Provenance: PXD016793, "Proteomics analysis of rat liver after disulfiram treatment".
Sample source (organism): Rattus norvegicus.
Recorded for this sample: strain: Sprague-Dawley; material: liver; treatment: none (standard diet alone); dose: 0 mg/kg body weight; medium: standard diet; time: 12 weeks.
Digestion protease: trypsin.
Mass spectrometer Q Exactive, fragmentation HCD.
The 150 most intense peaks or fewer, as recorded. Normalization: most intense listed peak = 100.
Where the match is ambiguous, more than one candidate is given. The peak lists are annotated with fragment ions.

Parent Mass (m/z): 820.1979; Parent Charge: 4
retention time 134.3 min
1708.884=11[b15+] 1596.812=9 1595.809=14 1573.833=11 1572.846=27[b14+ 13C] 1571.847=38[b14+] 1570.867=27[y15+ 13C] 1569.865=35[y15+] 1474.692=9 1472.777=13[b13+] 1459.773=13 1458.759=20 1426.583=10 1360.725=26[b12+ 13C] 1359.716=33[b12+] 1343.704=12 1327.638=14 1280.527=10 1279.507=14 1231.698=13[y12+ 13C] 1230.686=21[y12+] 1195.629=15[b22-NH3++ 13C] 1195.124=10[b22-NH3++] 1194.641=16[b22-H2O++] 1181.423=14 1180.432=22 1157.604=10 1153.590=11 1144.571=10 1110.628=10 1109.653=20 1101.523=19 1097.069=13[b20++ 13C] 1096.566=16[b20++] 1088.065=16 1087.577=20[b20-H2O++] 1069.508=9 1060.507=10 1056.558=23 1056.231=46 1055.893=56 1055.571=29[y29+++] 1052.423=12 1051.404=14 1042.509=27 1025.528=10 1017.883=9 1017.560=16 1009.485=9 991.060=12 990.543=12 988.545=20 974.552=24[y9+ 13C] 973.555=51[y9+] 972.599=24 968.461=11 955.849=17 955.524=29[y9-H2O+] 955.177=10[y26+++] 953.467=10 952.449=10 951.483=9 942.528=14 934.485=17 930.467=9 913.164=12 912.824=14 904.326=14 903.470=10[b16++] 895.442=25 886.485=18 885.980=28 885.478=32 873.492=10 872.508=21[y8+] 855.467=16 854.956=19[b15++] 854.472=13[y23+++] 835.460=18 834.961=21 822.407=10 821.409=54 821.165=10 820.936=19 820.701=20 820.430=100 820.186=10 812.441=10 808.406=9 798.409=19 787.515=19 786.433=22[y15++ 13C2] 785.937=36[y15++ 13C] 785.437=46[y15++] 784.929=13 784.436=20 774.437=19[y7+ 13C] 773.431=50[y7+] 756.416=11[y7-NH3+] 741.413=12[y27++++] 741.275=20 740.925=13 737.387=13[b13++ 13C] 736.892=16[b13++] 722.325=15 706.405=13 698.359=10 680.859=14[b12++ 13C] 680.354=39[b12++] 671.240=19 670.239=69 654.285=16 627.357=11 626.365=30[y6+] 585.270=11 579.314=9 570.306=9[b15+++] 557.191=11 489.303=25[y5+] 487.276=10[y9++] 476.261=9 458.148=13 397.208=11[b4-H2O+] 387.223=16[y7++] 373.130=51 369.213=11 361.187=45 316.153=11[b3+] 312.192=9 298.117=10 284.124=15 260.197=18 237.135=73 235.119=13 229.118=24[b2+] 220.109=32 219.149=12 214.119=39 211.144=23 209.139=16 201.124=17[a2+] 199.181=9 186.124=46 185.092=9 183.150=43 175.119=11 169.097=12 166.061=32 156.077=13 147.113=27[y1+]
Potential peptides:
1. LN(+0.98)SVQSSERPLFLVHPIEGSITVFHSLAAK, probability 0.98
Mods: deamidation on N2 | Cleavages seen: 18 of 29 | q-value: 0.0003 | Source protein: Fatty acid synthase (Fasn, P12785) | Location: 2228-2257 | Neutral mass: 3276.762 Da | Stretches of unproven order: Q5-S7, E8-F12, I17-E18, G19-S20, S26-A29